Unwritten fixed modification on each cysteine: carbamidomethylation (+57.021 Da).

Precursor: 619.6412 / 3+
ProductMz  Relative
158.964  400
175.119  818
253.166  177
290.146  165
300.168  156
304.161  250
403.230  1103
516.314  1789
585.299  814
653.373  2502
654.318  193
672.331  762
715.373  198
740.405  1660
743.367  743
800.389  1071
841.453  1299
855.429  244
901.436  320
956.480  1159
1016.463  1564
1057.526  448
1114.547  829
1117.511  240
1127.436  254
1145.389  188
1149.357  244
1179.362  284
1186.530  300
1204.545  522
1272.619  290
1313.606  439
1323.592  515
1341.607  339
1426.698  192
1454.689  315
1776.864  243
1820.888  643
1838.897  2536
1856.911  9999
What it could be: {"IREADSAGTDTSHLVER": "99%"}
Calculated mass: 1855.9024 Da
Explained intensity: 85%
Bond coverage: 12 of 16
Species: Candidatus Nitrosocaldus
Residues the ladder does not order: I1-D5
Peak labels: y1 = 175.119, b2-NH3 = 253.166, y2 = 304.161, y3 = 403.230, y4 = 516.314, b5 = 585.299, y5 = 653.373, b6-H2O = 654.318, b6 = 672.331, a7 = 715.373, y6 = 740.405, b7 = 743.367, b8 = 800.389, y7 = 841.453, b9 = 901.436, y8 = 956.480, b10 = 1016.463, y9 = 1057.526, y10 = 1114.547, b11 = 1117.511, b12-H2O = 1186.530, b12 = 1204.545, y12 = 1272.619, a13 = 1313.606, b13-H2O = 1323.592, b13 = 1341.607, a14 = 1426.698, b14 = 1454.689, precursor = 1856.911

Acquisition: The sample analysed here came from Candidatus Nitrosocaldus cavascurensis. The digestion used trypsin. The instrument was Q Exactive HF. Charge deconvolution was applied to those fragments whose charge was readable.